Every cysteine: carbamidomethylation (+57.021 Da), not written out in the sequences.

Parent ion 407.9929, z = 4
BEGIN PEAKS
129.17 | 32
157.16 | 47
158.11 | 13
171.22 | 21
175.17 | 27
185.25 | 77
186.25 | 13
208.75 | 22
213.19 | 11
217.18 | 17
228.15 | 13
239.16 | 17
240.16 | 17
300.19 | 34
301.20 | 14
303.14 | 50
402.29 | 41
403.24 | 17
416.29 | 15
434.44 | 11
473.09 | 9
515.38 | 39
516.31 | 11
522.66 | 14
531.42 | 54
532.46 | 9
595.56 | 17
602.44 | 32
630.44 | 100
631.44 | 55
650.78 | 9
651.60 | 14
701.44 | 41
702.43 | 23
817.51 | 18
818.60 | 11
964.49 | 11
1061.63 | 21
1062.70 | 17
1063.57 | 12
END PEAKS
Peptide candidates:
* LVVQKPFSQADLKR (high)
PTMs: none
Molecular formula: C74H125N21O20
Cleavages seen: 9 of 13
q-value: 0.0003
Protein's organism: Methylorubrum extorquens
Precursor neutral mass: 1627.942 Da
Peak assignments: 157.16 y1-H2O; 175.17 y1; 185.25 a2; 208.75 y3 2+; 213.19 b2; 303.14 y2; 416.29 y3; 473.09 y12 3+; 531.42 y4 or y9 2+; 595.56 y10 2+; 602.44 y5; 817.51 y7; 818.60 y7 iso1; 964.49 y8; 1061.63 y9; 1062.70 y9 iso1

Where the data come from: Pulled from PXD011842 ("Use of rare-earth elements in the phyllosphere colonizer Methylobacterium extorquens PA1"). Source organism: Methylorubrum extorquens PA1. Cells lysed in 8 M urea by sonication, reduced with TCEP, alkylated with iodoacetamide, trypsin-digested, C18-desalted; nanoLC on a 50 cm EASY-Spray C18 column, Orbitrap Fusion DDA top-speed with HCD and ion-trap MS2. Sample conditions: strain: PA1; material: bacterial cells. Protein digestion was performed with trypsin. The mass spectrometer used was Orbitrap Fusion, with HCD as the fragmentation method. The fragment scans are low resolution (about ±0.5 m/z).